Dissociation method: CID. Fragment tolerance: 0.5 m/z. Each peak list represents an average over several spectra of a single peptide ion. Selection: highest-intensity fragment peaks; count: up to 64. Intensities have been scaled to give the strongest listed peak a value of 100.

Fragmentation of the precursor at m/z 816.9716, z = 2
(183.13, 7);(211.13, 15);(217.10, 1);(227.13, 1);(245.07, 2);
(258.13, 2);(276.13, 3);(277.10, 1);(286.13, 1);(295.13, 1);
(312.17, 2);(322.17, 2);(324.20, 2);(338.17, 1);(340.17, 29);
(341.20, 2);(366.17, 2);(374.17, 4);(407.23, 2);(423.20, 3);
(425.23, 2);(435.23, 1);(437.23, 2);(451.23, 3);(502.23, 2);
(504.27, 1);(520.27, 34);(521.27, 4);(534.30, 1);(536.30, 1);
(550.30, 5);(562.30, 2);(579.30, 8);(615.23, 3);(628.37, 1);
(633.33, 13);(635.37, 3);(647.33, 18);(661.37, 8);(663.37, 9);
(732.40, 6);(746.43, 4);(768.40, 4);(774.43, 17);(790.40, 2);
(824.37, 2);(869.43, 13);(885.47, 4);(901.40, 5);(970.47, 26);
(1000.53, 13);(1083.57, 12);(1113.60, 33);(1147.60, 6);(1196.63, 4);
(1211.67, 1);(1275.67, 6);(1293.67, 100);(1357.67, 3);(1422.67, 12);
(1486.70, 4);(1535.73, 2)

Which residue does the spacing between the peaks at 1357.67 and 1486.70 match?
Gap 129.03: glutamate (E), residue mass 129.04.

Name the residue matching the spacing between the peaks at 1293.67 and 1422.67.
Spacing 129.00 -> glutamate (E), residue mass 129.04.

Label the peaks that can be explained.
y2 (276.13), y3 (423.20), y4 (520.27), y5 (633.33), y6 (732.40), y7 (869.43), y8 (970.47), y9 (1083.57), y10 (1196.63), y11 (1293.67), y11²⁺ (647.33), y12 (1422.67), y13 (1535.73), y13²⁺ (768.40), b2 (211.13), b3 (340.17), b4 (437.23), b5 (550.30), b6 (663.37), b8 (901.40), b8²⁺ (451.23), b9 (1000.53), b10 (1113.60), b12 (1357.67), b13 (1486.70), y2-H2O (258.13), y4-H2O (502.23), y5-H2O (615.23), y11-H2O (1275.67), b3-H2O (322.17), b7-H2O (746.43), a2 (183.13), a3 (312.17), a6 (635.37), y4 iso1 (521.27)

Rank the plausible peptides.
1. PLEPLITHVLPFEK (secure, 99%)

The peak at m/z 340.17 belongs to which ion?
The identity of the m/z 340.17 peak is b3: the first 3 residues (PLE), charge 1+.